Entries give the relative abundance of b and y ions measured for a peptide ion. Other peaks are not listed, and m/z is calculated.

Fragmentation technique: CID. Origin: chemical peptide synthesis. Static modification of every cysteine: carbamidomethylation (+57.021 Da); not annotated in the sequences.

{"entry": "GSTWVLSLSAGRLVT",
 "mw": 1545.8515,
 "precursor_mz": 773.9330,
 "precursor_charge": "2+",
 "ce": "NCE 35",
 "productMz": [332.218, 488.319, 531.256, 545.341, 608.328, 616.378, 644.340, 651.382, 664.870, 703.410, 714.404, 731.372, 745.422, 816.494, 844.456, 903.526, 931.488, 1002.525, 1016.610, 1059.547, 1215.648, 1328.732],
 "intensity": [20, 30, 10, 70, 320, 50, 30, 80, 830, 90, 1000, 20, 50, 20, 40, 40, 30, 20, 30, 20, 210, 240],
 "assignment": ["y3", "y4", "b5", "y5", "b12^2", "y6", "b6", "y12^2", "b13^2", "y7", "b14^2", "b7", "y14^2", "y8", "b8", "y9", "b9", "b10", "y10", "b11", "b12", "b13"]}

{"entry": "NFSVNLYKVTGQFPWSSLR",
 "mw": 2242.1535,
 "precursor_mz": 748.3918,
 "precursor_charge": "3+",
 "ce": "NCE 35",
 "productMz": [262.119, 288.203, 324.677, 349.151, 373.203, 375.235, 446.737, 448.219, 462.267, 483.756, 510.767, 533.290, 539.277, 562.262, 583.814, 589.801, 612.325, 639.336, 648.346, 675.346, 676.354, 703.383, 745.399, 784.915, 798.414, 838.409, 891.454, 892.468, 898.478, 934.970, 948.012, 966.504, 978.486, 991.528, 1020.526, 1065.573, 1077.548, 1166.620, 1178.595, 1223.642, 1277.664, 1351.700, 1498.769],
 "intensity": [10, 120, 50, 20, 800, 220, 360, 130, 400, 90, 160, 180, 190, 120, 200, 520, 210, 410, 410, 140, 340, 170, 20, 750, 100, 20, 100, 1000, 580, 100, 100, 390, 100, 170, 220, 390, 400, 160, 290, 80, 70, 90, 150],
 "assignment": ["b2", "y2", "y5^2", "b3", "y6^2", "y3", "y7^2", "b4", "y4", "b8^2", "y8^2", "b9^2", "y9^2", "b5", "b10^2", "y10^2", "b11^2", "y11^2", "y5", "b6", "b12^2", "y12^2", "y6", "y13^2", "b14^2", "b7", "b15^2", "y7", "y15^2", "b16^2", "y16^2", "b8", "b17^2", "y17^2", "y8", "b9", "y9", "b10", "y10", "b11", "y11", "b12", "b13"]}

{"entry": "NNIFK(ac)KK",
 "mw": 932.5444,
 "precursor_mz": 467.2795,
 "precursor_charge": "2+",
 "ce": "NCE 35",
 "productMz": [147.113, 229.093, 275.208, 296.694, 342.177, 353.237, 394.227, 410.258, 445.313, 489.246, 592.382, 659.351, 705.466, 787.446, 819.509],
 "intensity": [50, 460, 60, 20, 410, 30, 20, 380, 180, 20, 1000, 60, 530, 30, 20],
 "assignment": ["y1", "b2", "y2", "y4^2", "b3", "y5^2", "b6^2", "y6^2", "y3", "b4", "y4", "b5", "y5", "b6", "y6"]}